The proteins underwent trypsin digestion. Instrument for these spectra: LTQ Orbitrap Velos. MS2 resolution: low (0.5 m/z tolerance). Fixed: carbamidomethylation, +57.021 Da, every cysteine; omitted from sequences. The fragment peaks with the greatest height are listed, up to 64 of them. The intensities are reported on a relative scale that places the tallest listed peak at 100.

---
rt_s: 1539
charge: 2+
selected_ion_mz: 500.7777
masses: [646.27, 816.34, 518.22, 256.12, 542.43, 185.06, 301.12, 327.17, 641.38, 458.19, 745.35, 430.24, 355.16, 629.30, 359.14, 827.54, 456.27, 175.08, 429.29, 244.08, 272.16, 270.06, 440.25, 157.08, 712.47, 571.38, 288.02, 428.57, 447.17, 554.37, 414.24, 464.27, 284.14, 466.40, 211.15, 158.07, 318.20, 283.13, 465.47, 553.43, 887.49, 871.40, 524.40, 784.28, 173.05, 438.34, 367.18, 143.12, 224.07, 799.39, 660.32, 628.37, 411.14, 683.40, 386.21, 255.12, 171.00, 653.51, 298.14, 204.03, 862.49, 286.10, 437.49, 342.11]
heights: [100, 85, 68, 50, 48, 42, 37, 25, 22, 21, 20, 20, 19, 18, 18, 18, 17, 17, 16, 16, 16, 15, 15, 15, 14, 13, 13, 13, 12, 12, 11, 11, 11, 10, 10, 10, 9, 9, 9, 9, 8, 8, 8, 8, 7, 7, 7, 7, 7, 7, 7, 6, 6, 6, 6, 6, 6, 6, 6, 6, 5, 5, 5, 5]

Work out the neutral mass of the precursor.
999.541 Da, calculated as (m/z − 1.00728) × 2.

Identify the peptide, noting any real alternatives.
IAAVQAENGK
Est. probability: 99%

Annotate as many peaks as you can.
mz,ion
646.27,y6
816.34,y8
518.22,y5
256.12,b3
185.06,b2
301.12,y3-NH3
327.17,a4
745.35,y7
355.16,b4
157.08,a2
447.17,y4
554.37,b6
318.20,y3
887.49,y9
799.39,y8-NH3
628.37,y6-H2O
683.40,b7
204.03,y2

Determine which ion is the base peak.
At m/z 646.27 the ion is y6, which denotes the last 6 residues (QAENGK), charge 1+.